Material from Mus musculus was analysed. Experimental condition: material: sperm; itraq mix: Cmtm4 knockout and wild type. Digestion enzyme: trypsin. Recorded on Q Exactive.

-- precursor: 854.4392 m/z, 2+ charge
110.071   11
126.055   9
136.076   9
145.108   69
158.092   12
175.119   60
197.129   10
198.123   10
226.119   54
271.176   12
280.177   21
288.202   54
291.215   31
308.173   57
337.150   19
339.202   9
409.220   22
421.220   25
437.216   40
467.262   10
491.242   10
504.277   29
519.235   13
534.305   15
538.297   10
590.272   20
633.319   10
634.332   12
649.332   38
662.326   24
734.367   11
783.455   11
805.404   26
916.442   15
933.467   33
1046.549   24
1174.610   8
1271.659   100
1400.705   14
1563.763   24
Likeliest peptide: [iTRAQ4plex]-YEPQIQATESEIR (99%)
Modifications: an iTRAQ 4-plex tag on the N-terminus
Error: +2.4 ppm
Matched intensity: 76%
Cleavages seen: 11 of 12
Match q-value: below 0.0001
Organism: Mus musculus
Order not fixed by the main ion series: S10-E11
Fragment annotation:
136.076	imm Y
145.108	intact tag
158.092	y1-NH3
175.119	y1
198.123	internal PQ-CO
226.119	internal PQ
271.176	y2-NH3
280.177	a1
288.202	y2
308.173	b1
339.202	internal PQI
409.220	a2
437.216	b2
467.262	internal PQIQ
504.277	y4
538.297	internal PQIQA
633.319	y5
634.332	a4
662.326	b4
734.367	y6
805.404	y7
916.442	y8-NH3
933.467	y8
1046.549	y9
1174.610	y10
1271.659	y11
1400.705	y12